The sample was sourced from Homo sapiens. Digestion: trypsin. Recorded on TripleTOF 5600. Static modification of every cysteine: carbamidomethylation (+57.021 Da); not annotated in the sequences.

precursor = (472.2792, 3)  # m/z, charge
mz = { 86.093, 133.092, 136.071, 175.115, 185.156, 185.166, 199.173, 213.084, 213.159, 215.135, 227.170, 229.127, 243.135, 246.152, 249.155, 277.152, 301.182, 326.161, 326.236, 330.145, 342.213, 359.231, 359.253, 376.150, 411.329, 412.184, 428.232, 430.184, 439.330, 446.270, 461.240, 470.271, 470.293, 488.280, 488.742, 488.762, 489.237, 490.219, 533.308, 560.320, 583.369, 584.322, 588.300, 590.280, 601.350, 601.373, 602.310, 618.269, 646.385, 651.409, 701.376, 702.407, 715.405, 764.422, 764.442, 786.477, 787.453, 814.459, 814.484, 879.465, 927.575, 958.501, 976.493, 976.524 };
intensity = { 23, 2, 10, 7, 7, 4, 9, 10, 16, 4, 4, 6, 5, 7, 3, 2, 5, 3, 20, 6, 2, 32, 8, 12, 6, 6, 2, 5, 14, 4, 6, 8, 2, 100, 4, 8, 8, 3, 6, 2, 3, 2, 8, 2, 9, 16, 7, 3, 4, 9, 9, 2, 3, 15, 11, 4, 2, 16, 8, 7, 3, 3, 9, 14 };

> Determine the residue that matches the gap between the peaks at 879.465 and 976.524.
They sit 97.059 apart, and that matches proline (P) (residue mass 97.053).

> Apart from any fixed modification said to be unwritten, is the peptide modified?
Modifications to report: none.

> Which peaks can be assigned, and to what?
246.15 -> y2 | 488.28 -> y4 | 601.37 -> y5 | 301.18 -> y5++ | 764.42 -> y6 | 879.47 -> y7 | 976.52 -> y8 | 488.76 -> y8++ | 213.16 -> b2 | 439.33 -> b4 | 651.41 -> b6 | 814.46 -> b7 | 229.13 -> y2-NH3 | 342.21 -> y3-NH3 | 470.27 -> y4-H2O | 958.50 -> y8-H2O | 185.17 -> a2 | 411.33 -> a4 | 786.48 -> a7 | 243.14 -> LE internal | 376.15 -> PDY internal | 489.24 -> LPDY internal | 86.09 -> immonium L/I

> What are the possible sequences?
1. IVILPDYLEIAR | 99%

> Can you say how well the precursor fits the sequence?
m/z calculated: 472.2817. Resulting error: -5.2 ppm.

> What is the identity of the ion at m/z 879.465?
mz=879.465; ion=y7; description=the last 7 residues (DYLEIAR), charge 1+